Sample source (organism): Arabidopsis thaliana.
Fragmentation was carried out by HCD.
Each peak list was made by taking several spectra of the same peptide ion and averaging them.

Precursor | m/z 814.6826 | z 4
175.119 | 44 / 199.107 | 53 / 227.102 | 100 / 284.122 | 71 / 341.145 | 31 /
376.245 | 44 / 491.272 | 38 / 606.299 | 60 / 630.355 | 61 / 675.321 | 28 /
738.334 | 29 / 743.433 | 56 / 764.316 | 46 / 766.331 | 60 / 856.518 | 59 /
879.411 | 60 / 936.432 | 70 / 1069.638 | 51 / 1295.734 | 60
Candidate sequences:
  (itraq8)-ADDC(cam)IGPEVESLVASLPEGGVLLLENVR: very likely
Mods: an iTRAQ 8-plex tag on the N-terminus and carbamidomethylation on C4
Formula: C134[13C]7H235N36[15N]O48S
Share of listed intensity explained: 93%
Cleavages seen: 12 of 27
Protein: Phosphoglycerate kinase 1, chloroplastic (PGK1, Q9LD57)
Taxon: Arabidopsis thaliana
Order taken from the database: P7-L16, P17-E18, G19-V21, L24-V27
Labelled peaks: {"y1": 175.12, "int(PE-CO)": 199.11, "int(PE)": 227.10, "int(GPE)": 284.12, "int(PEGG)": 341.15, "b1": 376.25, "b2": 491.27, "b3": 606.30, "y5": 630.36, "a4": 738.33, "y6": 743.43, "b4": 766.33, "y7": 856.52, "b5": 879.41, "b6": 936.43, "y10": 1069.64, "y12": 1295.73}